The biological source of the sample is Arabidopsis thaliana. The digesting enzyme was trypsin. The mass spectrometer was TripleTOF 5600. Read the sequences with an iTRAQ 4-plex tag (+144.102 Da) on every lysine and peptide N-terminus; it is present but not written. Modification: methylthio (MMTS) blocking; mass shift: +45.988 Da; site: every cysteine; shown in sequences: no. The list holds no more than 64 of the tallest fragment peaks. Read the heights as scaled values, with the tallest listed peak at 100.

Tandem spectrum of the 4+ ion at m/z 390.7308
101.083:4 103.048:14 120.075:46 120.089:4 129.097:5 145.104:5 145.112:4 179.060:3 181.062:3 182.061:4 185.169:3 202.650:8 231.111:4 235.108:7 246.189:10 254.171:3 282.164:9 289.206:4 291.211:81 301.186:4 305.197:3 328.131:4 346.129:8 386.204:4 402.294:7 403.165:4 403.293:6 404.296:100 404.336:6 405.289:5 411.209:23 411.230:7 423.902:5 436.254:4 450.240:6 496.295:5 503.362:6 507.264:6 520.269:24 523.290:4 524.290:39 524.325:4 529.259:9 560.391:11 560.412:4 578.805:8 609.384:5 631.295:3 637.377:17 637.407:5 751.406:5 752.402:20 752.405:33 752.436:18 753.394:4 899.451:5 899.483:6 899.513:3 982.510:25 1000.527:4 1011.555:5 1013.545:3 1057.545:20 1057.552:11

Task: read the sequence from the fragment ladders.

The precursor, m/z 390.7308 with charge state 4+, has neutral mass 1558.894 Da.

Reading from the C-terminal end, the y series starts at water plus a proton (19.018):
y1 291.211: +272.193 = K(+144.10)
y2 404.296: +113.085 = L/I
y3 503.362: +99.066 = V
y4 560.391: +57.029 = G
Last y -> MH+ (whole peptide): 999.51 = unidentified residues

b series, N-terminal residue first, counted from a proton (1.007):
b1 282.164: +281.157 = H with the terminal +144.10
b2 411.209: +129.045 = E
b3 524.290: +113.081 = L/I
b4 637.377: +113.087 = L/I
b5 752.405: +115.028 = D
b6 899.483: +147.078 = F
b7 1000.527: +101.044 = T
b8 1057.545: +57.018 = G
Step from the last b ion to MH+ less water: 484.35 = unidentified residues

Match = HELIDFTGVLK, mass (calc.) = 1558.896 Da. Telling L from I takes more than these masses.

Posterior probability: 99%
Matched peaks:
ion	m/z
y2 2+	202.650
a1	254.171
b1	282.164
y1	291.211
y2	404.296
b2	411.209
b6 2+	450.240
a3	496.295
y3	503.362
b8-H2O 2+	520.269
b3	524.290
y4	560.391
b9 2+	578.805
a4	609.384
b4	637.377
b5	752.405
b6	899.483
b7-H2O	982.510
b7	1000.527
b8	1057.545